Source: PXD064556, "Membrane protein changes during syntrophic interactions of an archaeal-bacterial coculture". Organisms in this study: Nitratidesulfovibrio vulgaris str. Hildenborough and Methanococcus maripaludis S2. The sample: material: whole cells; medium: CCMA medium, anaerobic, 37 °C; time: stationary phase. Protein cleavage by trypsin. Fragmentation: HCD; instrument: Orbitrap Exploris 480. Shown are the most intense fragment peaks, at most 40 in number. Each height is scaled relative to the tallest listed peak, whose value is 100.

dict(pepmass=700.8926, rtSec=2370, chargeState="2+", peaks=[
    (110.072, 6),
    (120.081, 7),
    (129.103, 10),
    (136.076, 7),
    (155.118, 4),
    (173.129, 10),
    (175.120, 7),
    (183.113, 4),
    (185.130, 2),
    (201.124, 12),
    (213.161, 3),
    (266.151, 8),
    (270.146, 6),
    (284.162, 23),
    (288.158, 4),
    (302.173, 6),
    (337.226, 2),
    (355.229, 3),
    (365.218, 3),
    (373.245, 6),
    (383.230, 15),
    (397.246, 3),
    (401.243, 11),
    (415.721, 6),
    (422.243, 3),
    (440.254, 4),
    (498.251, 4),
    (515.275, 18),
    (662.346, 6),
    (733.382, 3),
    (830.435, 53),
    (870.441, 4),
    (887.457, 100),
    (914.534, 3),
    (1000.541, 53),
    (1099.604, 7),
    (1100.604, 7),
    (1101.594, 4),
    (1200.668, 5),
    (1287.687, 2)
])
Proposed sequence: LSTVLGPAFPWGR
P(correct): 0.99
Mods: none | Precursor error: +6.7 ppm | Source protein: TRAP transporter solute receptor DctP (dctP, Q72E72) | Species: Nitratidesulfovibrio vulgaris | Precursor neutral mass: 1399.771 Da | Stretches of unproven order: P10-G12
Annotation:
y8: 887.457
y9: 1000.541
y7: 830.435
b3-H2O: 284.162
y4: 515.275
b4-H2O: 383.230
b2: 201.124
b4: 401.243
a2: 173.129
y10 M+1: 1100.604
y1: 175.120
y10: 1099.604
immonium F: 120.081
STV-H2O internal: 270.146
y5: 662.346
y7²⁺: 415.721
a4: 373.245
b3: 302.173
y11: 1200.668
STV internal: 288.158
y4-NH3: 498.251
b2-H2O: 183.113
y6: 733.382
VL internal: 213.161
y12: 1287.687